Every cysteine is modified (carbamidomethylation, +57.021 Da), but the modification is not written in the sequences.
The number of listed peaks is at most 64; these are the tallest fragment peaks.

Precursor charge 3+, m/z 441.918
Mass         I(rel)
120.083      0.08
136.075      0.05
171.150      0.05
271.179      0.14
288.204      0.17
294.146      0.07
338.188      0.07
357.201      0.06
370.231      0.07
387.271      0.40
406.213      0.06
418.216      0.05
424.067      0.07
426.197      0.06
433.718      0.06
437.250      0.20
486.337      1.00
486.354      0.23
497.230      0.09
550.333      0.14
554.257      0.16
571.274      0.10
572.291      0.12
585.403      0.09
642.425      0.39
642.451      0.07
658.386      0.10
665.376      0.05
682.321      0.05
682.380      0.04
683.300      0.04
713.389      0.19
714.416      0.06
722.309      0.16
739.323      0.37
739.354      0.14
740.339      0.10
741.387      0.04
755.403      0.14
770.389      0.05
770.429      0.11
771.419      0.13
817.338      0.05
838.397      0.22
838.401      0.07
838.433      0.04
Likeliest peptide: NPVDAGQGVVVIR
Est. probability: 99%
Mods: none; Chemical formula: C57H98N18O18; Theoretical neutral mass: 1322.7306 Da; Backbone bonds with an ion: 8 of 12; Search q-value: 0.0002; Source protein: Natterin-4 (D915_009103, A0A4E0R246); Residues: 25-37; Precursor neutral mass: 1322.732 Da; Stretches of unproven order: N1-D4, I12-R13
Matched peaks:
271.179 y2-NH3
288.204 y2
294.146 b3-NH3
387.271 y3
426.197 b4
486.337 y4
497.230 b5
554.257 b6
585.403 y5
642.425 y6
682.321 b7
722.309 b8-NH3
739.323 b8
838.401 b9

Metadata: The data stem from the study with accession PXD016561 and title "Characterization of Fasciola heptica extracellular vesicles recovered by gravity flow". Sample species: Fasciola hepatica. Conditions of this sample: material: extracellular vesicles from excretory-secretory products; time: adult stage, 5 h culture; extract: gravity flow dialysis isolation. Peptides were generated by digestion with trypsin.